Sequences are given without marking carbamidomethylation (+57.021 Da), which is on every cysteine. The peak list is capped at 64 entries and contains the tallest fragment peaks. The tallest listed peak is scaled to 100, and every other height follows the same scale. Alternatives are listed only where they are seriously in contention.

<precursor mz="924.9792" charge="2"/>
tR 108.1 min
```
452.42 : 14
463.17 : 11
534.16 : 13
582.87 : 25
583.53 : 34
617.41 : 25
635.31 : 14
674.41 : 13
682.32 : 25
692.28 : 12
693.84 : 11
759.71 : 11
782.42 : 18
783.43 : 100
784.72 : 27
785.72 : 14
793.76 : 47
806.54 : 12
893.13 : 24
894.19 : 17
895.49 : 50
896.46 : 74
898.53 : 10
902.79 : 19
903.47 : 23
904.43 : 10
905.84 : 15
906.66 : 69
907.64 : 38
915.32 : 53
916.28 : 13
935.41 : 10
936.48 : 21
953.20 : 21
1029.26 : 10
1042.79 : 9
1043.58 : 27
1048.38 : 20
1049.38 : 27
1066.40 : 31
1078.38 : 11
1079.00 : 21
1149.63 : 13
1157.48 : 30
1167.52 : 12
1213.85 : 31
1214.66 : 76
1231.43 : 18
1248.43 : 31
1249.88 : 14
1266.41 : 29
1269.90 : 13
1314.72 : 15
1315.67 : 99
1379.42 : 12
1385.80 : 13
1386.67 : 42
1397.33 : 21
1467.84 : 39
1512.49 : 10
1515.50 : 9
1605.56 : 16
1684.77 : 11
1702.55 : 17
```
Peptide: YVAEATGNFITVMDALK(+6.02)
Match confidence: 99%
Modifications: a heavy SILAC label on K17 | Calculated mass: 1847.9435 Da | Matched intensity: 54% | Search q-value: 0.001 | Protein: Vacuolar protein sorting-associated protein 28 (VPS28, Q02767) | Residues: 152-168 | Neutral mass: 1847.944 Da | Residues whose order the peaks leave open: Y1-V2, A15-K17
Assignments:
m/z 452.42: y4
m/z 463.17: b4
m/z 534.16: b5
m/z 583.53: y5
m/z 617.41: b6-H2O
m/z 635.31: b6
m/z 674.41: b7-H2O
m/z 682.32: y6
m/z 692.28: b7
m/z 693.84: y13++
m/z 783.43: y7
m/z 793.76: y15++
m/z 896.46: y8
m/z 935.41: b9-H2O
m/z 936.48: b9-NH3
m/z 953.20: b9
m/z 1043.58: y9
m/z 1048.38: b10-H2O
m/z 1049.38: b10-NH3
m/z 1066.40: b10
m/z 1149.63: b11-H2O
m/z 1157.48: y10
m/z 1167.52: b11
m/z 1214.66: y11
m/z 1266.41: b12
m/z 1315.67: y12
m/z 1386.67: y13
m/z 1512.49: b14
m/z 1515.50: y14

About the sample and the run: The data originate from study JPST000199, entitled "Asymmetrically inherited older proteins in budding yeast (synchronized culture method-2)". The sample was taken from Saccharomyces cerevisiae. The sample: run type: fraction series; material: daughter cells; time: one synchronized cell cycle from virgin G1 cells; fraction: 4. Digestion of the proteins employed trypsin. MS/MS acquired on LTQ Orbitrap. MS2 resolution: low (0.5 m/z tolerance).